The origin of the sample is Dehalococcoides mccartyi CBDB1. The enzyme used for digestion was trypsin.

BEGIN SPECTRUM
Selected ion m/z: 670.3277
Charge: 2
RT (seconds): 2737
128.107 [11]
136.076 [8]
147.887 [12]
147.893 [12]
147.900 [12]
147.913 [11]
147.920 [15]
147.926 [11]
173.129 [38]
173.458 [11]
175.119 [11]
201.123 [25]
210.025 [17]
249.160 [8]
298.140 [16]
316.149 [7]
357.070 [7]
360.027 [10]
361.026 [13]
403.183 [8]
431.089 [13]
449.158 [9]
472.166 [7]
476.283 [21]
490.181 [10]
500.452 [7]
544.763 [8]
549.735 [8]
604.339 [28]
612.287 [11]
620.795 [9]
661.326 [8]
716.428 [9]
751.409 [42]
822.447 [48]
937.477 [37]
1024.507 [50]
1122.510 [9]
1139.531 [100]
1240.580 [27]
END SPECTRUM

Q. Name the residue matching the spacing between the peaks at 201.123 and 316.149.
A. The interval measures 115.026 and matches aspartate (D), residue mass 115.027.

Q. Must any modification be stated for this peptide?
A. None to report.

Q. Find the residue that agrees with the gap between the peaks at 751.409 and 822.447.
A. The difference is 71.038, which corresponds to alanine (A), residue mass 71.037.

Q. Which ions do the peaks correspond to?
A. 175.119 y1; 476.283 y4; 604.339 y5; 751.409 y6; 822.447 y7; 937.477 y8; 1024.507 y9; 1139.531 y10; 1240.580 y11; 620.795 y11 2+; 201.123 b2; 316.149 b3; 403.183 b4; 1122.510 y10-NH3; 298.140 b3-H2O; 173.129 a2; 661.326 parent-H2O 2+

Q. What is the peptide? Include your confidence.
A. VTDSDAFQSTLR
Probability correct: 0.99
Close rivals: nothing close

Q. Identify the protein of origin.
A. CRISPR-associated protein (cbdbA1519, A0A916KNC9), residues 177 to 188.

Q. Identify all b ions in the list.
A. b2, b3 and b4.